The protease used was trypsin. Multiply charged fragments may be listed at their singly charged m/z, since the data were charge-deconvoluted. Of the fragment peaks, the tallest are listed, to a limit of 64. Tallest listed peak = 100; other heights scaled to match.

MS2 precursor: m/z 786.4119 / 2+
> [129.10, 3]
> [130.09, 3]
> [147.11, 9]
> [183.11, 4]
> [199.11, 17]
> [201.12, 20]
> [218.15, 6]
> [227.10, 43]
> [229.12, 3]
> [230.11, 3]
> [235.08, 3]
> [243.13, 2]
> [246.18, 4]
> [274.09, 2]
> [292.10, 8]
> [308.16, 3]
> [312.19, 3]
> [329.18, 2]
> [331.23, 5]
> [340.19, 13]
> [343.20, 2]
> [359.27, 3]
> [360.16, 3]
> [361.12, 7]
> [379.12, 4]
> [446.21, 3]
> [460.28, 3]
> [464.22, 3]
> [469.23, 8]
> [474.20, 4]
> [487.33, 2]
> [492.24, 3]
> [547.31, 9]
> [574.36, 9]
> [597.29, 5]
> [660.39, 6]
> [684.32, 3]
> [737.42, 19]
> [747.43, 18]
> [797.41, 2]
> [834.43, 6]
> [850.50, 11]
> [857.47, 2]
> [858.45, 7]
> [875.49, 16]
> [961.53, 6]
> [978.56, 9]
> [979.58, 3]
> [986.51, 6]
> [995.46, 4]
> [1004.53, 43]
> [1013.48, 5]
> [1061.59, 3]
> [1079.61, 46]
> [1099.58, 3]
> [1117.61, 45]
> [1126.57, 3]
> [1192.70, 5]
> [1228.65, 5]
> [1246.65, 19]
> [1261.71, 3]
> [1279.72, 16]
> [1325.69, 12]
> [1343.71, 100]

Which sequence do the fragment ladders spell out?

Neutral mass 1570.809 Da (precursor m/z 786.4119, 2+).

The y series is read from the C-terminus and starts from water plus a proton (19.018):
y1 147.11: +128.09 = K
y2 218.15: +71.04 = A
y3 331.23: +113.08 = L/I
y4 460.28: +129.05 = E
y5 547.31: +87.03 = S
y6 660.39: +113.08 = L/I
y7 747.43: +87.04 = S
y8 875.49: +128.06 = Q
y9 1004.53: +129.04 = E
y10 1117.61: +113.08 = L/I
y11 1246.65: +129.04 = E
y12 1343.71: +97.06 = P
Last y ion to MH+: 228.11 = possibly D + L/I, or E + V, or M + P (order not shown)

So far the sequence reads {228.11}PELEQSLSELAK, with masses in place of the unread parts. I and L are not distinguished.

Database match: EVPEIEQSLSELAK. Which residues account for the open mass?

EV weighs 228.111, for the gap of 228.11.
Calculated mass 1570.809 Da; observed 1570.809 Da.

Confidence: 0.99
Interpreted peaks:
  147.11 y1 +K
  218.15 y2 +A
  331.23 y3 +L
  460.28 y4 +E
  547.31 y5 +S
  660.39 y6 +L
  747.43 y7 +S
  875.49 y8 +Q
  1004.53 y9 +E
  1117.61 y10 +I
  1246.65 y11 +E
  1343.71 y12 +P
  229.12 b2 +EV
  129.10 y1-18
  130.09 y1-17
  857.47 y8-18
  858.45 y8-17
  986.51 y9-18
  1228.65 y11-18
  1325.69 y12-18
  308.16 b3-18
  201.12 a2
  199.11 int(PE-28)
  227.10 int(PE)
  243.13 int(EI)
  329.18 int(QSL)
  340.19 int(PEI)
  469.23 int(PEIE)
  597.29 int(PEIEQ)
  684.32 int(PEIEQS)